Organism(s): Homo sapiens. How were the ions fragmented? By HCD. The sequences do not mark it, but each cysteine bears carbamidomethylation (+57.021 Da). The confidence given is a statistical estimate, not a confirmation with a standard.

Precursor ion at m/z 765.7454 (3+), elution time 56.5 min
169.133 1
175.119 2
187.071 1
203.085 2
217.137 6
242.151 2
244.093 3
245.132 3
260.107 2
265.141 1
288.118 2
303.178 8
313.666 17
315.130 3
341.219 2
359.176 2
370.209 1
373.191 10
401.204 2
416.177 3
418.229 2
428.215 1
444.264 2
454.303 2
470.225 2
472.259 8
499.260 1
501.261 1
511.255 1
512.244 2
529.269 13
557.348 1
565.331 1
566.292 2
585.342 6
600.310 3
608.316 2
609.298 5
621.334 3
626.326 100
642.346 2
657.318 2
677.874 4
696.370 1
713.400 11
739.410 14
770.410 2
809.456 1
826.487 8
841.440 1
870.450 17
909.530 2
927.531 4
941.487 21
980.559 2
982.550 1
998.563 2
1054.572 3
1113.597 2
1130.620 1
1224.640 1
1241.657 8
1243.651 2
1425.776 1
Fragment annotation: 175.119 -> y1 +R; 303.178 -> y2 +Q; 529.269 -> y4 +PE; 265.141 -> y4²⁺; 626.326 -> y5 +P; 313.666 -> y5²⁺; 739.410 -> y6 +L; 370.209 -> y6²⁺; 870.450 -> y7 +M; 941.487 -> y8 +A; 1054.572 -> y9 +I; 245.132 -> b2 +IM; 373.191 -> b3 +Q; 472.259 -> b4 +V; 585.342 -> b5 +L; 713.400 -> b6 +Q; 826.487 -> b7 +L; 927.531 -> b8 +T; 998.563 -> b9 +A; 1113.597 -> b10 +D; 1241.657 -> b11 +Q; 1425.776 -> b13 +IA; 512.244 -> y4-NH3; 608.316 -> y5-H2O; 609.298 -> y5-NH3; 696.370 -> b6-NH3; 809.456 -> b7-NH3; 909.530 -> b8-H2O; 980.559 -> b9-H2O; 1224.640 -> b11-NH3; 217.137 -> a2; 444.264 -> a4; 557.348 -> a5; 187.071 -> int. AD; 203.085 -> int. AM; 242.151 -> int. LQ; 244.093 -> int. DQ; 260.107 -> int. MQ; 288.118 -> int. TAD; 315.130 -> int. ADQ; 341.219 -> int. QVL; 359.176 -> int. MQV; 401.204 -> int. LTAD; 416.177 -> int. TADQ; 428.215 -> int. ADQI; 454.303 -> int. VLQL
Call: IMQVLQLTADQIAMLPPEQR (near certain)
Mass error: +0.7 ppm
Intensity explained: 90%